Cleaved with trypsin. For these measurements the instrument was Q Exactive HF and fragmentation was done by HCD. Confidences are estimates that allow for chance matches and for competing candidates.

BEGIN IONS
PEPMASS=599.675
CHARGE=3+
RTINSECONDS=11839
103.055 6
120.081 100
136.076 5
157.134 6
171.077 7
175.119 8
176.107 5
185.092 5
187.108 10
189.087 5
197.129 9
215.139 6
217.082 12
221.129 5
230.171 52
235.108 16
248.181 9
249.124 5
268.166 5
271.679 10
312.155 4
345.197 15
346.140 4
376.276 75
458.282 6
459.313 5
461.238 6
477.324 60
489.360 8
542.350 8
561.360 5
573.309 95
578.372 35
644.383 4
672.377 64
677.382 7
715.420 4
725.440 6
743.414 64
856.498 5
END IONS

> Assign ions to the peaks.
120.08 (F immonium), 189.09 (internal-TD-CO), 197.13 (internal-IT-H2O), 215.14 (internal-IT), 217.08 (internal-TD), 221.13 (internal-FT-CO), 230.17 (intact tag), 249.12 (internal-FT), 345.20 (b1), 376.28 (y1), 458.28 (b2), 459.31 (y2-H2O), 477.32 (y2), 573.31 (b3), 578.37 (y3), 644.38 (a4), 672.38 (b4), 715.42 (a5), 725.44 (y4), 743.41 (b5), 856.50 (b6)

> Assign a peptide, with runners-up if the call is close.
{"(+229.16)-DLDVAITDFTTK(+229.16)": 0.99}

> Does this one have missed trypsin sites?
The peptide contains none.

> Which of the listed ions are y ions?
y1, y2, y3 and y4.

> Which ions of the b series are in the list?
b1, b2, b3, b4, b5 and b6.